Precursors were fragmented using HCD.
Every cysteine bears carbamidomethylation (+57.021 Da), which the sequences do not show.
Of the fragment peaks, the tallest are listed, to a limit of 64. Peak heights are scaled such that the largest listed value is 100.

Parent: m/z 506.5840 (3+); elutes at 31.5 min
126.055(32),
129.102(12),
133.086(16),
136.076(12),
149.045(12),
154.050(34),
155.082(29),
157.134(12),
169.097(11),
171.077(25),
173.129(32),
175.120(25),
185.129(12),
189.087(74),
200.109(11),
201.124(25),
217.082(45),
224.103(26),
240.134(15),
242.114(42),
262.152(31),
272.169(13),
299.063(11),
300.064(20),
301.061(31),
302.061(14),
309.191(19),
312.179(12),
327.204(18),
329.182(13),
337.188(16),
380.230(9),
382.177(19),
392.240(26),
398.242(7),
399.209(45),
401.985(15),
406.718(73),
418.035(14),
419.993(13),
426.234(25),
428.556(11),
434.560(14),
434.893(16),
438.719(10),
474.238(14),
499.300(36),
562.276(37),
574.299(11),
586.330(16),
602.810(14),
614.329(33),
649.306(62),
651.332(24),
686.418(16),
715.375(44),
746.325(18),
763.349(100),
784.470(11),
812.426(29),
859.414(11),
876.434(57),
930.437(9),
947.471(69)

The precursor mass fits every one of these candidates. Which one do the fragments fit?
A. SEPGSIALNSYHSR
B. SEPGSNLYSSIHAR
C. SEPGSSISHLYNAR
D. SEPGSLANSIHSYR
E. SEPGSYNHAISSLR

SEPGSIALNSYHSR, choice A. Matching the b and y ions to the spectrum gives 16 for A, 5 for B, 5 for C, 10 for D and 5 for E.

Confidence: 0.99
Labelled peaks:
  175.120 y1
  262.152 y2
  399.209 y3
  200.109 y3++
  562.276 y4
  649.306 y5
  763.349 y6
  382.177 y6++
  876.434 y7
  438.719 y7++
  947.471 y8
  474.238 y8++
  574.299 y10++
  602.810 y11++
  651.332 y12++
  434.560 y12+++
  217.082 b2
  746.325 y6-NH3
  859.414 y7-NH3
  930.437 y8-NH3
  189.087 a2
  155.082 internal-PG
  157.134 internal-IA-CO
  173.129 internal-SI-CO
  185.129 internal-IA
  201.124 internal-SI
  224.103 internal-PGS-H2O
  242.114 internal-PGS
  329.182 internal-GSIA
  426.234 internal-PGSIA
  136.076 imm Y
  434.893 y12+++ 13C